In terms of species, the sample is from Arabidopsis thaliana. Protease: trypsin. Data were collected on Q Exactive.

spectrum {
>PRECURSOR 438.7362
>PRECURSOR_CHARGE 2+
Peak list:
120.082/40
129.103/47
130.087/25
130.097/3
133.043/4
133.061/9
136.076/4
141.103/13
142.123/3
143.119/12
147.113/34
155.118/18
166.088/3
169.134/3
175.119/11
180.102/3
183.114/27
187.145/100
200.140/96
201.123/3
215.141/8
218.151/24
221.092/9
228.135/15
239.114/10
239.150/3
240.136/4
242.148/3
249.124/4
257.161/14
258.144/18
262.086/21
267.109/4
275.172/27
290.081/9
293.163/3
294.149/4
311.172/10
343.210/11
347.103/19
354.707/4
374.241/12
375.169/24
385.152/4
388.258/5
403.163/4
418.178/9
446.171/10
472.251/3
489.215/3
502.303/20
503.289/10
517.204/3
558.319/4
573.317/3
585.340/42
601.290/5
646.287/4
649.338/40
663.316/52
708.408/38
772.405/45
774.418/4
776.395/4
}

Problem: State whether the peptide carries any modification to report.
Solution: Yes, this peptide has oxidation on M3.

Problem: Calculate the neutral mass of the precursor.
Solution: 875.458 Da, obtained as 2 × (m/z − 1.00728).

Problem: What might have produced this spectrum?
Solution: NIM(ox)NLQK - 99%

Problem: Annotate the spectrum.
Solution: y1-H2O+ 129.103, y1-NH3+ 130.087, y1+ 147.113, a2+ 200.140, b2+ 228.135, y2-H2O+ 257.161, y2-NH3+ 258.144, y2+ 275.172, b3-CH4SO+ 311.172, b3+ 375.169, y3+ 388.258, b4+ 489.215, y4+ 502.303, y5-CH4SO+ 585.340, y5+ 649.338

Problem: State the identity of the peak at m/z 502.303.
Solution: m/z 502.303, ion y4+, the last 4 residues (NLQK), charge 1+.